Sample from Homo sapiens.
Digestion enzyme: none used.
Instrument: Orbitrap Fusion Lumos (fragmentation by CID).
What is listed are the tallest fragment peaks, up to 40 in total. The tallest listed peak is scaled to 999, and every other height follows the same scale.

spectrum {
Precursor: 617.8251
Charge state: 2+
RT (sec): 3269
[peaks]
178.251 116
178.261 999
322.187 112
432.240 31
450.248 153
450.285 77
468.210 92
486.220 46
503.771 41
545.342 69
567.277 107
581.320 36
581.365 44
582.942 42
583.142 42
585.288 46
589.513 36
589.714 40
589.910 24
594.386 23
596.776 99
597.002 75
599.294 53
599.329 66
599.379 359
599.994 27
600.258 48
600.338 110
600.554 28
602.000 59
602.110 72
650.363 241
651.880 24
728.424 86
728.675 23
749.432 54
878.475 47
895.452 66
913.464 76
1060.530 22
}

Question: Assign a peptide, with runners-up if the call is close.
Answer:
1. EVQEVSQLFR [0.95]

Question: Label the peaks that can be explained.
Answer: 650.363 is y5, 322.187 is y2, 567.277 is b5-H2O, 468.210 is b4-H2O, 913.464 is b8, 895.452 is b8-H2O, 749.432 is y6, 878.475 is y7, 486.220 is b4, 585.288 is b5, 503.771 is y8++, 1060.530 is b9

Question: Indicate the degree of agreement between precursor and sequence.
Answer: The calculated m/z comes out at 617.8250, for an error of +0.2 ppm.

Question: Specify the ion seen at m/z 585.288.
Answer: m/z 585.288 is identified as b5, representing the first 5 residues (EVQEV), charge 1+.